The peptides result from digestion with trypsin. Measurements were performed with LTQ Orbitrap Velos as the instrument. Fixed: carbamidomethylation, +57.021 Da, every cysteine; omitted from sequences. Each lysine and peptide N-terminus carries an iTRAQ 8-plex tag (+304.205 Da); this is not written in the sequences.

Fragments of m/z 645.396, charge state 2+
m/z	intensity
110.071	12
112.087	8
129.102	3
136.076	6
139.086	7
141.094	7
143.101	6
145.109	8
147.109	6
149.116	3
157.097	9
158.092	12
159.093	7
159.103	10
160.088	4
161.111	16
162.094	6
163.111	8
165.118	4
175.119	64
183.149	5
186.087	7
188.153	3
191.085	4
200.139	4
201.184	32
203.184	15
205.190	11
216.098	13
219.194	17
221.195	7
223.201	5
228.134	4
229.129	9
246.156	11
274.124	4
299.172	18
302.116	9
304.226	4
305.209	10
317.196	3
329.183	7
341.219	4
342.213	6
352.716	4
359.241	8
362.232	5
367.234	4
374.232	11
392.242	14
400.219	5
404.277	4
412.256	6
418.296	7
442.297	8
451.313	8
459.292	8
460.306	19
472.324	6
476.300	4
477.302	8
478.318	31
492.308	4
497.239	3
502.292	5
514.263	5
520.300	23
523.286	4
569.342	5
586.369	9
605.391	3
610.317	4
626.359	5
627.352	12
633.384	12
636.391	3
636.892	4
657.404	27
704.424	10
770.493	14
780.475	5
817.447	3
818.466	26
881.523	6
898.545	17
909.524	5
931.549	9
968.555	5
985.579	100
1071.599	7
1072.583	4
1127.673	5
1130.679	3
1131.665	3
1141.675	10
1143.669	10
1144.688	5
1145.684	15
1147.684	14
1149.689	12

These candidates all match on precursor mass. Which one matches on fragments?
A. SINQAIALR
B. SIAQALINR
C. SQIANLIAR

(C)
The matched b and y ions number 7 for A, 5 for B and 14 for C.

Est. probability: 99%
Fragment assignments: 175.119 is y1+; 657.404 is y6+; 818.466 is b5+; 520.300 is b2+; 299.172 is internal IAN; 898.545 is y8+; 392.242 is b1+; 770.493 is y7+; 633.384 is b3+; 158.092 is y1-NH3+; 246.156 is y2+; 704.424 is b4+; 229.129 is y2-NH3+; 586.369 is y5+; 931.549 is b6+; 112.087 is imm(R-NH3); 359.241 is y3+; 412.256 is internal IANL; 342.213 is y3-NH3+; 472.324 is y4+; 881.523 is y8-NH3+; 502.292 is b2-H2O+; 569.342 is y5-NH3+; 341.219 is internal NLI; 492.308 is a2+; 636.892 is precursor-H2O++ iso1; 605.391 is a3+; 636.391 is precursor-H2O++